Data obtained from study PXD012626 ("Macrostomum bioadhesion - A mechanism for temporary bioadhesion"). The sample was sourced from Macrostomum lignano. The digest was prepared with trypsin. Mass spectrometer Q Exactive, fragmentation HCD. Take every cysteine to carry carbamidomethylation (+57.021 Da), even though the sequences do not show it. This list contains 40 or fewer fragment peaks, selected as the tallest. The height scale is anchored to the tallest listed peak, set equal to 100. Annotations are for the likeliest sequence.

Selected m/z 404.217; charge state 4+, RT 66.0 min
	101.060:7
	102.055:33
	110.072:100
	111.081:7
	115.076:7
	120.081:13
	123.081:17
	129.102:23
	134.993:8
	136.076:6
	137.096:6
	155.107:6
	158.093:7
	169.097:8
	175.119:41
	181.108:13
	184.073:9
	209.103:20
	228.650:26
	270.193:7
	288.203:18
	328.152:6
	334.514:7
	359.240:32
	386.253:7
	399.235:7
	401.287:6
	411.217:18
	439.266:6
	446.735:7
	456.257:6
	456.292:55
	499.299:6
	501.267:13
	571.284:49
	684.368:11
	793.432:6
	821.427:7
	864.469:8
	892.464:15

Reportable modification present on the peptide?
No, there is none to report.

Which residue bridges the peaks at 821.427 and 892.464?
The difference is 71.037, which corresponds to alanine (A), residue mass 71.037.

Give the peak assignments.
- y1, 175.119
- y2, 288.203
- y3, 359.240
- y4, 456.292
- y4++, 228.650
- y7, 793.432
- b2, 270.193
- b3, 399.235
- b4, 456.257
- b5, 571.284
- b6, 684.368
- b7, 821.427
- b7++, 411.217
- b8, 892.464
- b8++, 446.735
- y1-NH3, 158.093
- y4-NH3, 439.266
- a8, 864.469
- PA internal, 169.097
- HA-CO internal, 181.108
- HA internal, 209.103
- Imm-E, 102.055
- Imm-H, 110.072

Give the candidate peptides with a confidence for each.
RLEGDIHAHEPAIR (99%)

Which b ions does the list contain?
b2, b3, b4, b5, b6, b7 and b8.